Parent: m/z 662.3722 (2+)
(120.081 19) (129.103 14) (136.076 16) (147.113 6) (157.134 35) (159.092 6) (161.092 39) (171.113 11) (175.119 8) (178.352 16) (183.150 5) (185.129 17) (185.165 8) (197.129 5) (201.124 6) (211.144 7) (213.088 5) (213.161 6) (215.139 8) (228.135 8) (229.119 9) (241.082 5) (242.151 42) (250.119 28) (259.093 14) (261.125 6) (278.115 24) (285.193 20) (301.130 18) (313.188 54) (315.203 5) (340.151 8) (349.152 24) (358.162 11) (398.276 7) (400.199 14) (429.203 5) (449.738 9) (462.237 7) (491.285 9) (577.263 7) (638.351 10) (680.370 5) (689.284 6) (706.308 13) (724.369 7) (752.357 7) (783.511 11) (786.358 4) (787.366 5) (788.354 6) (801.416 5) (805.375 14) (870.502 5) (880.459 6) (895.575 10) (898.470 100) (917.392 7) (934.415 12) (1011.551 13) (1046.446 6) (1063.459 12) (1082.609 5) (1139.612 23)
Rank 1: AIGAIPYFSSGLK
Estimated confidence: almost certain
Competing matches: none close
Calculated mass: 1322.7234 Da
Error: +4.8 ppm
Bonds covered: 8 of 12
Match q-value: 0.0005
Observed mass: 1322.730 Da
Specificity: one end was not made by the enzyme
Marked peaks:
y8 898.470
b4 313.188
b3 242.151
a2 157.134
y11 1139.612
a4 285.193
F immonium 120.081
b2 185.129
Y immonium 136.076
y1-18 129.103
y9 1011.551
internal-IG 171.113
y6 638.351
y5 491.285
y8(2+) 449.738
internal-IP 211.144
y1 147.113
y8-18 880.459
internal-PY 261.125
internal-IP-28 183.150
y7 801.416

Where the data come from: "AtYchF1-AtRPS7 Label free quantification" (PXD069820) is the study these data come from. The biological source of the sample is Arabidopsis thaliana. Conditions of this sample: material: whole seedlings; time: 11 days old. The sample was digested using trypsin. The fragmentation method was HCD, and the measurements were made on Orbitrap Fusion Lumos.